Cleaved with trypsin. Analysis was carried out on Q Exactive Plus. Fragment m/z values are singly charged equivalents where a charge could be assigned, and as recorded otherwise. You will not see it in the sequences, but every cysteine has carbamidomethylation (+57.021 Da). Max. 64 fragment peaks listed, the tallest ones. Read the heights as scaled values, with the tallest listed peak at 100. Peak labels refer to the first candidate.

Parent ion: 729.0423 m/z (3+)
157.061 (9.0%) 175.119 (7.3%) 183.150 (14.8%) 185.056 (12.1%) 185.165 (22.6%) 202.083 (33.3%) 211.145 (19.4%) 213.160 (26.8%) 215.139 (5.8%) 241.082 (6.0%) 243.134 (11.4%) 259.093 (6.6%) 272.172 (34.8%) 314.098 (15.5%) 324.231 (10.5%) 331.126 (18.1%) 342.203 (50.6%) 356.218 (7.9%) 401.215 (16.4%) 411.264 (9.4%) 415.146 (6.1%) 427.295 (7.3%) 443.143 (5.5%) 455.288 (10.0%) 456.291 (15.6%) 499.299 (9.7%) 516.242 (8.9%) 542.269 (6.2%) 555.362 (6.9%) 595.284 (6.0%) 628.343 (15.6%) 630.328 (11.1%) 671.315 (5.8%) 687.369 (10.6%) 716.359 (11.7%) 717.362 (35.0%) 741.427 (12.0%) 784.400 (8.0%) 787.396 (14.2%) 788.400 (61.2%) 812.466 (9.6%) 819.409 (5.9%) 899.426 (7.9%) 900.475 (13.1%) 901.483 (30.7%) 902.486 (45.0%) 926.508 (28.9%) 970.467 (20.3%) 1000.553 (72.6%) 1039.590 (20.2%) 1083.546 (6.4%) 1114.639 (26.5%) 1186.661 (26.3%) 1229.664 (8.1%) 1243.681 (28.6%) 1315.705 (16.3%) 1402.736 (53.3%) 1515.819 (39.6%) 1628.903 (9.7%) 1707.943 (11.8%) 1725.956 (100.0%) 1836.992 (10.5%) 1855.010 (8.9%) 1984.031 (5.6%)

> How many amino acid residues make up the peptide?
A total of 19 residues.

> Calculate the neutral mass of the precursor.
Take the m/z, subtract 1.00728, multiply what remains by 3, and you get 2184.105 Da.

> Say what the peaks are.
y(4) = 499.299; y(5) = 628.343; y(6) = 741.427; y(7) = 812.466; y(8) = 926.508; y(9) = 1039.590; y(10) = 1186.661; y(11) = 1315.705; y(12) = 1402.736; y(13) = 1515.819; y(14) = 1628.903; y(15) = 1725.956; y(16) = 1855.010; y(17) = 1984.031; b(2) = 202.083; b(3) = 331.126; y(15)-H2O = 1707.943; y(16)-H2O = 1836.992; b(2)-NH3 = 185.056; b(3)-NH3 = 314.098; b(4)-NH3 = 443.143; int PLL = 324.231; int PLLS = 411.264; int PLLSEF = 687.369

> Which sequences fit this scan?
SNEEPLLSEFINAIESHKK
Chance of being right: 99%

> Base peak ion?
m/z 1725.956: y(15), the last 15 residues (PLLSEFINAIESHKK), charge 1+.

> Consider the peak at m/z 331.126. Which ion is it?
m/z 331.126 is labelled b(3), which refers to the first 3 residues (SNE), charge 1+.

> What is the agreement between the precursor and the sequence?
The error is -0.5 ppm, given a calculated m/z of 729.0427.